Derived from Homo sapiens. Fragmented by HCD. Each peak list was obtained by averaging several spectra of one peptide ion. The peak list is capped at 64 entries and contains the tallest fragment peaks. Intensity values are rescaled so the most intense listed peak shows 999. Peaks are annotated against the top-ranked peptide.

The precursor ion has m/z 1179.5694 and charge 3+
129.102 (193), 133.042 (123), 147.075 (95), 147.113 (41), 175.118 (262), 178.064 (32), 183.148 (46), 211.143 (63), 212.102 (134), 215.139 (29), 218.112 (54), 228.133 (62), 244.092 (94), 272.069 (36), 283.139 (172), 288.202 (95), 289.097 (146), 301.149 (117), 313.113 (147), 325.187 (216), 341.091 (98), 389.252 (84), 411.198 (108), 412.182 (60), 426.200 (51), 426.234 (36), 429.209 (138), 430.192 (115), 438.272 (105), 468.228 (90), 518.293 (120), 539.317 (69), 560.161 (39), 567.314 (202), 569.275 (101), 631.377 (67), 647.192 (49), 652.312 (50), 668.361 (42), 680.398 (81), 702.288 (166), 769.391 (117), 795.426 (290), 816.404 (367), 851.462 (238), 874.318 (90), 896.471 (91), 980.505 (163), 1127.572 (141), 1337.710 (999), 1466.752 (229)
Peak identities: 133.042 is imm. C(cam), 175.118 is y1, 288.202 is y2, 389.252 is y3, 426.234 is y7^2+, 518.293 is y4, 631.377 is y5, 851.462 is y7, 980.505 is y8, 1127.572 is y9, 1337.710 is y11, 1466.752 is y12
Peptide matches:
* TKLQFYQNREC[Carbamidomethyl]C[Carbamidomethyl]QSNLEPLFEGYIETLR | 0.90
Modified residues: carbamidomethylation on C11 and carbamidomethylation on C12
Matched intensity: 38%
Bond coverage: 10 of 27
Stretches of unproven order: T1-L16, P18-L19, G22-Y23